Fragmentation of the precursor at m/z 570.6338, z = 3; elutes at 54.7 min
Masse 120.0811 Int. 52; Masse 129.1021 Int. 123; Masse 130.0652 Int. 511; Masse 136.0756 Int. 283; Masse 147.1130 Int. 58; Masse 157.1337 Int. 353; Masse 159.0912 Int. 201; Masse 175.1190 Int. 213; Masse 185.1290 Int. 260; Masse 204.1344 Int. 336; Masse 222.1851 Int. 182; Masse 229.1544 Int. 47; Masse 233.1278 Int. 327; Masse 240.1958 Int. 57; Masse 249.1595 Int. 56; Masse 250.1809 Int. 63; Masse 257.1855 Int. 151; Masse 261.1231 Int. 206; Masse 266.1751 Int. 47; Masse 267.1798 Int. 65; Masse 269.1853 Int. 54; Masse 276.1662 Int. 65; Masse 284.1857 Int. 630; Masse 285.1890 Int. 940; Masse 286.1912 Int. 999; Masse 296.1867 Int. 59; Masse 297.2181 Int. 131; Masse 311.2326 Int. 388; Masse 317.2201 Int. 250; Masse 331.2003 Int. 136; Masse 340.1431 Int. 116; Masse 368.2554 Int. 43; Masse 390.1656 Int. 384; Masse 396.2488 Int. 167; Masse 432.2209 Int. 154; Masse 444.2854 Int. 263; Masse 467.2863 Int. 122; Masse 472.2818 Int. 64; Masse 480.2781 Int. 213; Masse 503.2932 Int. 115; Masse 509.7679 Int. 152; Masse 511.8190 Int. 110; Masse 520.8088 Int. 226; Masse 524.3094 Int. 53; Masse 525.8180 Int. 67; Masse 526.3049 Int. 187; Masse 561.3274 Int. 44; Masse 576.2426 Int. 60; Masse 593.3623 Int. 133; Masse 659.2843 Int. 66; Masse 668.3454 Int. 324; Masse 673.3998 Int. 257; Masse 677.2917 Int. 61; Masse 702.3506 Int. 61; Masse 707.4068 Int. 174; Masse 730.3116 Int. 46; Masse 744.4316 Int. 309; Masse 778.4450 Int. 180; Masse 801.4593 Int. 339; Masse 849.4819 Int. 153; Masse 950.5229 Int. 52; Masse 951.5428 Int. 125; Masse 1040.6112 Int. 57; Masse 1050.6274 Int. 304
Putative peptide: LAPYEWTAANLYIGK (confident, 99%)
PTMs: none
Monoisotopic mass: 1708.8825 Da
Precursor mass error: -1.7 ppm
Matched intensity: 26%
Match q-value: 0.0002
Source protein: Treponemal membrane protein B-like protein (MXAN_5193, Q1D1X7)
Protein positions: 44-58
Organism: Myxococcus xanthus
Observed mass: 1708.880 Da
Order taken from the database: L1-A2, P3-W6
Peak assignments:
Masse 120.0811 Int. 52 ?; Masse 129.1021 Int. 123 y1-18; Masse 130.0652 Int. 511 ?; Masse 136.0756 Int. 283 imm Y; Masse 147.1130 Int. 58 y1; Masse 157.1337 Int. 353 a2; Masse 159.0912 Int. 201 imm W; Masse 175.1190 Int. 213 ?; Masse 185.1290 Int. 260 b2; Masse 204.1344 Int. 336 y2; Masse 222.1851 Int. 182 ?; Masse 229.1544 Int. 47 ?; Masse 233.1278 Int. 327 ?; Masse 240.1958 Int. 57 ?; Masse 249.1595 Int. 56 ?; Masse 250.1809 Int. 63 ?; Masse 257.1855 Int. 151 ?; Masse 261.1231 Int. 206 ?; Masse 266.1751 Int. 47 ?; Masse 267.1798 Int. 65 ?; Masse 269.1853 Int. 54 ?; Masse 276.1662 Int. 65 ?; Masse 284.1857 Int. 630 ?; Masse 285.1890 Int. 940 ?; Masse 286.1912 Int. 999 ?; Masse 296.1867 Int. 59 ?; Masse 297.2181 Int. 131 ?; Masse 311.2326 Int. 388 ?; Masse 317.2201 Int. 250 y3; Masse 331.2003 Int. 136 ?; Masse 340.1431 Int. 116 ?; Masse 368.2554 Int. 43 ?; Masse 390.1656 Int. 384 internal PYE; Masse 396.2488 Int. 167 ?; Masse 432.2209 Int. 154 ?; Masse 444.2854 Int. 263 ?; Masse 467.2863 Int. 122 ?; Masse 472.2818 Int. 64 ?; Masse 480.2781 Int. 213 y4; Masse 503.2932 Int. 115 ?; Masse 509.7679 Int. 152 ?; Masse 511.8190 Int. 110 ?; Masse 520.8088 Int. 226 ?; Masse 524.3094 Int. 53 ?; Masse 525.8180 Int. 67 ?; Masse 526.3049 Int. 187 ?; Masse 561.3274 Int. 44 ?; Masse 576.2426 Int. 60 internal PYEW; Masse 593.3623 Int. 133 y5; Masse 659.2843 Int. 66 ?; Masse 668.3454 Int. 324 ?; Masse 673.3998 Int. 257 ?; Masse 677.2917 Int. 61 internal PYEWT; Masse 702.3506 Int. 61 ?; Masse 707.4068 Int. 174 y6; Masse 730.3116 Int. 46 ?; Masse 744.4316 Int. 309 ?; Masse 778.4450 Int. 180 y7; Masse 801.4593 Int. 339 ?; Masse 849.4819 Int. 153 y8; Masse 950.5229 Int. 52 y9; Masse 951.5428 Int. 125 ?; Masse 1040.6112 Int. 57 ?; Masse 1050.6274 Int. 304 ?

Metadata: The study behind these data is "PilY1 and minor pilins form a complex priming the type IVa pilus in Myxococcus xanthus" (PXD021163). The biological material was derived from Myxococcus xanthus DK 1622. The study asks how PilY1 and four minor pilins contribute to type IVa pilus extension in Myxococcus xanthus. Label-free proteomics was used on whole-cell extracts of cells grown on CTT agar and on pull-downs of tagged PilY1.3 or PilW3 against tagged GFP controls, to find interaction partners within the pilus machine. Sample conditions: strain: DK1622 derivative. The sample was digested using trypsin. Spectrometer: Q Exactive.